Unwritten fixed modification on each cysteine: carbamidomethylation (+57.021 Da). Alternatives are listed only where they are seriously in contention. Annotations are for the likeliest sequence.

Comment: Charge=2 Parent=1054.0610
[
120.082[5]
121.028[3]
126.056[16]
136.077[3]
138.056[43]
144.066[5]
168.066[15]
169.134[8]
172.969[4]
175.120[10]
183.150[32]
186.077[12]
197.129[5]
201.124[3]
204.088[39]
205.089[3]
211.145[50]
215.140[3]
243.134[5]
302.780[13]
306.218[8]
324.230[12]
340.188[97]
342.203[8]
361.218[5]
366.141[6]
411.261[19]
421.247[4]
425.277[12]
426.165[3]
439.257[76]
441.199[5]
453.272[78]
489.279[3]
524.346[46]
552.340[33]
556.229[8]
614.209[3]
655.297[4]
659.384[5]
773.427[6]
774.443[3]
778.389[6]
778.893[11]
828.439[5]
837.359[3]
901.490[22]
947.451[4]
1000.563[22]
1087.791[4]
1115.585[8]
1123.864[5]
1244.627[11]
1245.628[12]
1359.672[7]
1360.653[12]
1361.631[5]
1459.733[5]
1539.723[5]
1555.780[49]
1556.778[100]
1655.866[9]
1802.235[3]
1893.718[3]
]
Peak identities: y1 (175.120), a2 (183.150), b2 (211.145), b3-H2O (306.218), b3 (324.230), PLE internal (340.188), LEV internal (342.203), y3 (361.218), a4 (425.277), PLEV internal (439.257), PVDE internal (441.199), b4 (453.272), y4 (489.279), a5 (524.346), b5 (552.340), PVDED internal (556.229), PVDEDV internal (655.297), y6 (659.384), y7 (773.427), y15^2 (778.389), y15^2 13C (778.893), y9 (901.490), y10 (1000.563), y11 (1115.585), y12 (1244.627), b12-H2O (1245.628), y13 (1359.672), y15 (1555.780)
Matches:
1) IPLEVPVDEDVGANGLQSVR - very high
Modifications: none | Chemical formula: C91H151N25O32

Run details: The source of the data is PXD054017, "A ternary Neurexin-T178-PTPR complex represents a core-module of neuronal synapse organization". The study covers Mus musculus and Rattus norvegicus. Proteolysis was carried out with trypsin. How were the ions fragmented? By HCD.